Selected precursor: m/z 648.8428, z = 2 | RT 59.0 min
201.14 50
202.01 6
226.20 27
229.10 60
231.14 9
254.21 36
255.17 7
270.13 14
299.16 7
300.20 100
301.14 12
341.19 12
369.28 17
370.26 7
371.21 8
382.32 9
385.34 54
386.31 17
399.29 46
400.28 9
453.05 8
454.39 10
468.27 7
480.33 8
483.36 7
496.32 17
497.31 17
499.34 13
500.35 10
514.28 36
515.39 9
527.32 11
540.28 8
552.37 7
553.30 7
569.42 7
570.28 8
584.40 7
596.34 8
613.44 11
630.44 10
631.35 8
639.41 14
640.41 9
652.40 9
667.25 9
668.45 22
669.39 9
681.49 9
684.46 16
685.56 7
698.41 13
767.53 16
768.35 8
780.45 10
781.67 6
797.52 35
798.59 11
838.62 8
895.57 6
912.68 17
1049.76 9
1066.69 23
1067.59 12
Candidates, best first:
#1 DIAVQGNVDPGVL (99%)
Molecular formula: C56H93N15O20 | Calculated mass: 1295.6721 Da | Explained intensity: 51% | Order not fixed by the main ion series: D1-I2, P10-G11, V12-L13
Labelled peaks:
- a2, 201.14
- b2, 229.10
- y2, 231.14
- b3, 300.20
- a4, 371.21
- y4, 385.34
- y4 isotope, 386.31
- b4, 399.29
- b4 isotope, 400.28
- y5-NH3, 483.36
- a5, 499.34
- y5, 500.35
- b5, 527.32
- b6, 584.40
- b7-NH3, 681.49
- b7, 698.41
- b8-NH3, 780.45
- b8, 797.52
- b8 isotope, 798.59
- b9-NH3, 895.57
- b11, 1066.69
- b11 isotope, 1067.59

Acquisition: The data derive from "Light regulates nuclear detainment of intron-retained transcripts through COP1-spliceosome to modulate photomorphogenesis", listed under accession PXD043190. Material from Arabidopsis thaliana was analysed. Recorded for this sample: genotype: DCS4 overexpression (Flag tag); treatment: immunoprecipitation bait DCS4 (Flag tag). Digestion was done with trypsin. The instrument was Orbitrap Fusion, and the fragmentation method was HCD. Fragment tolerance: 0.5 m/z.